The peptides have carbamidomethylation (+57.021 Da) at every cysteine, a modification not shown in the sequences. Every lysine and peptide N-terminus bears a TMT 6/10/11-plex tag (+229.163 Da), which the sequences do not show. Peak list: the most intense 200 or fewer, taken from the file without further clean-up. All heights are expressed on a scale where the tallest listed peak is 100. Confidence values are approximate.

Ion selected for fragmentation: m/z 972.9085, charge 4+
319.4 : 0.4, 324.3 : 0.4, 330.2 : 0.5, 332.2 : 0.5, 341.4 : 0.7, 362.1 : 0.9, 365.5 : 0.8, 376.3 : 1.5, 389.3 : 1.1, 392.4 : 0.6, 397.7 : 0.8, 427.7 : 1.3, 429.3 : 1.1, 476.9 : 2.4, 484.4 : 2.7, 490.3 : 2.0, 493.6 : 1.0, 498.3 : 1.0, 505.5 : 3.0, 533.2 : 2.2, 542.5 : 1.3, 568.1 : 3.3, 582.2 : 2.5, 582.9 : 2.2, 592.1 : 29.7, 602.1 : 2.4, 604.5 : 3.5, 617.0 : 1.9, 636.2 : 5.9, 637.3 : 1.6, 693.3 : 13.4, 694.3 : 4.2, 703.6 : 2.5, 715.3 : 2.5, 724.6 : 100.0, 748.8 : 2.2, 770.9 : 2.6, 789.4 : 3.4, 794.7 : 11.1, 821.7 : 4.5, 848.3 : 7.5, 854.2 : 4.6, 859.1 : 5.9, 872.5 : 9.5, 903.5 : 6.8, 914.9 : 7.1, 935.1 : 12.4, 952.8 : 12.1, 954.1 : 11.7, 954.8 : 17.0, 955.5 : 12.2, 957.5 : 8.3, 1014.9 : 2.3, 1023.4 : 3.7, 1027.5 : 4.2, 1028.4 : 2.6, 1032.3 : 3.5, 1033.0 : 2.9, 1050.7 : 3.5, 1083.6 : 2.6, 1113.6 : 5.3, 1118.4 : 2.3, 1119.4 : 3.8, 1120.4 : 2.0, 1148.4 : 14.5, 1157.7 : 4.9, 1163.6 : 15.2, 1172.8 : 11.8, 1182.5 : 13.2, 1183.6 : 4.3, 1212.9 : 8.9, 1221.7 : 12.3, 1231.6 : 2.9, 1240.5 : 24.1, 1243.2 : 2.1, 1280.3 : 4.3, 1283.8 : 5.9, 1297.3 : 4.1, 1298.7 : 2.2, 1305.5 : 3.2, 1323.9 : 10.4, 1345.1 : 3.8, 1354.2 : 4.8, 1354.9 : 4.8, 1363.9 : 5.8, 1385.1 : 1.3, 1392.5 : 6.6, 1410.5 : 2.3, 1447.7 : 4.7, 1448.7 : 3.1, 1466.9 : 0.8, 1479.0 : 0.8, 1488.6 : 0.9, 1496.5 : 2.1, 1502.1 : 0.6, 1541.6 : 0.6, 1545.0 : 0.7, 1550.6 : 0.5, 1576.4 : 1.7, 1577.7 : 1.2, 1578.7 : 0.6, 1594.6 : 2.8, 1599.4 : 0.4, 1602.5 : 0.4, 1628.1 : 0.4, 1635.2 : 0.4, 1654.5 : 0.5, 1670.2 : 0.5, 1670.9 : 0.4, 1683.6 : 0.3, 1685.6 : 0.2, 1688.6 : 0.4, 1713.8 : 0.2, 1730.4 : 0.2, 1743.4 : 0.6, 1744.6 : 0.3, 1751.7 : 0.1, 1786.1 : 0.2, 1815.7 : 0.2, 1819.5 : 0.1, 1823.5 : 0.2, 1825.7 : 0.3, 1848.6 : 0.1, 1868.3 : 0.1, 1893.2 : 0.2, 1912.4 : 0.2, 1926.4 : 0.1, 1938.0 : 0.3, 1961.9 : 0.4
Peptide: QASTGS[+79.9663]ELCS[+79.9663]PSPGSGSFGEEPPAPQYTGPFCGR
Conf.: very low, 20%
Other contenders: QAS[+79.9663]TGS[+79.9663]ELCSPSPGSGSFGEEPPAPQYTGPFCGR (very low, 15%); QAS[+79.9663]TGSELCS[+79.9663]PSPGSGSFGEEPPAPQYTGPFCGR (very low, 10%); QAS[+79.9663]T[+79.9663]GSELCSPSPGSGSFGEEPPAPQYTGPFCGR (very low, 10%)
Positional isomers that this scan does not fully resolve.
Precursor neutral mass: 3887.605 Da
Labelled peaks (top candidate): y_13^2+ (724.6), y_10^2+ (592.1), y_24^2+ (1240.5), y_22^2+ or b_20-18^2+ (1148.4), y_6 (693.3), y_10 (1182.5), b_21^2+ (1221.7), y_17^2+ (955.5), b_21-98^2+ (1172.8), y_7 (794.7), y_25^2+ (1323.9), b_7-98 (872.5), b_21-18^2+ or b_21-17^2+ (1212.9), y_8 (957.5), b_10-18 (1392.5), y_5 (636.2), y_26-98^2+ (1354.9), y_13 (1447.7), y_10 13C (1183.6), y_6 13C (694.3), y_19^2+ (1027.5), b_24-18^2+ (1345.1), y_13 13C (1448.7), b_12 (1594.6), b_8 (1083.6), b_18-98^2+ (1014.9), b_10 (1410.5), b_12-98 (1496.5), y_5 13C (637.3)

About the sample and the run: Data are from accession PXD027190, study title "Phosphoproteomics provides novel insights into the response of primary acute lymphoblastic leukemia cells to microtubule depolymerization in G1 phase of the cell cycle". Organism: Homo sapiens. The sample: strain: ALL-5 primary acute lymphoblastic leukemia cells; material: cells (G1 phase, elutriated); health: acute lymphoblastic leukemia; medium: Iscove's Modified Dulbecco's Medium with supplements; extract: phosphopeptide enriched (TiO2 and Fe-NTA). Protease for the digest: trypsin. The instrument used was Orbitrap Fusion Lumos. Low-resolution MS/MS; allow 0.5 m/z on fragment masses.